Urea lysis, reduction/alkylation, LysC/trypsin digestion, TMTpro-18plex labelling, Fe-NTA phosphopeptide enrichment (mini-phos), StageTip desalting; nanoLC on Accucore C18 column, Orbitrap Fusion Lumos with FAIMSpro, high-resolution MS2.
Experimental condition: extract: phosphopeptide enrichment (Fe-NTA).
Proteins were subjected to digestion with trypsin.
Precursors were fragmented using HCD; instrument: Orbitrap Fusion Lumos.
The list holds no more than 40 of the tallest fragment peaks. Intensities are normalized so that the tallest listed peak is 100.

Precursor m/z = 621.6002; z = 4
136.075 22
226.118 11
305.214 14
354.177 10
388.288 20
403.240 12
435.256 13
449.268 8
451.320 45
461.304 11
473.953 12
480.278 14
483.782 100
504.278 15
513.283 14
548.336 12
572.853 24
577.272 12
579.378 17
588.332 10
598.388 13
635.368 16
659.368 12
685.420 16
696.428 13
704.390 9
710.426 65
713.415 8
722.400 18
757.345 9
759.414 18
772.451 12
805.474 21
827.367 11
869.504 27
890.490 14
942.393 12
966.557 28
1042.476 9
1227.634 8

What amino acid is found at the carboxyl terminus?
Lysine, K.

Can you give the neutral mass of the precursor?
2482.372 Da, obtained as 4 × (m/z − 1.00728).

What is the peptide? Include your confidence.
(+304.21)-GSVSSVS(+79.97)PK(+304.21)PPSSFK(+304.21) - near certain, 98%

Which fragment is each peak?
305.214: intact tag, 435.256: y5++, 449.268: b2, 451.320: y1, 483.782: y6++, 548.336: b3, 598.388: y2, 635.368: b4, 685.420: y3, 704.390: b5-H2O, 710.426: b9-H3PO4++, 722.400: b5, 759.414: b9++, 772.451: y4, 869.504: y5, 890.490: b7-H3PO4, 966.557: y6

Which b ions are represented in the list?
b2, b3, b4, b5 and b9.

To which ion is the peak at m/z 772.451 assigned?
m/z 772.451 is due to y4, that is, the last 4 residues (SSFK), charge 1+.